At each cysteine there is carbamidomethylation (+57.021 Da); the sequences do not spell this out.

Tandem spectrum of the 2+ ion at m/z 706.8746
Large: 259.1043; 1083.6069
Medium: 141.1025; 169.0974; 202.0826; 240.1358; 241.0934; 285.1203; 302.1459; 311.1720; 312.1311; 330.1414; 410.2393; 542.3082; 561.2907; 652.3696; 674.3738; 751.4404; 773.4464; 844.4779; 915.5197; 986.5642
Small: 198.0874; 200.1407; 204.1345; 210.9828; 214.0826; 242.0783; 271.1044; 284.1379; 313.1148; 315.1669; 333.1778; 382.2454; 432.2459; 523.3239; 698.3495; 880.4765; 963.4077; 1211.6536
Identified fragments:
1083.6069	y11
259.1043	b3
202.0826	b2
915.5197	y9
542.3082	y11^2+
674.3738	y6
844.4779	y8
311.1720	internal-APAA
330.1414	b4
241.0934	b3-H2O
410.2393	internal-PAAAV
240.1358	internal-APA
169.0974	internal-AP
561.2907	y5
312.1311	b4-H2O
302.1459	a4
141.1025	internal-AP-CO
773.4464	y7
523.3239	internal-PAAAVL
432.2459	y4
204.1345	y2
242.0783	b3-NH3
333.1778	y3
315.1669	y3-H2O
313.1148	b4-NH3
Match: SNGAPAAAVLEVEGK 99%
Modifications: none
Formula: C60H101N17O22
Theoretical neutral mass: 1411.7307 Da
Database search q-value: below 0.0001
Protein: C-type lysozyme inhibitor domain-containing protein (BruAb1_0102, Q57FR6)
Residues: 162-176
Organism: Brucella abortus
Precursor neutral mass: 1411.735 Da

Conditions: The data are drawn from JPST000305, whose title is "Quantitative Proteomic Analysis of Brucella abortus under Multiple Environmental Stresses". The specimen is from Brucella abortus. Peptides were produced with trypsin as the protease. Which instrument? Q Exactive.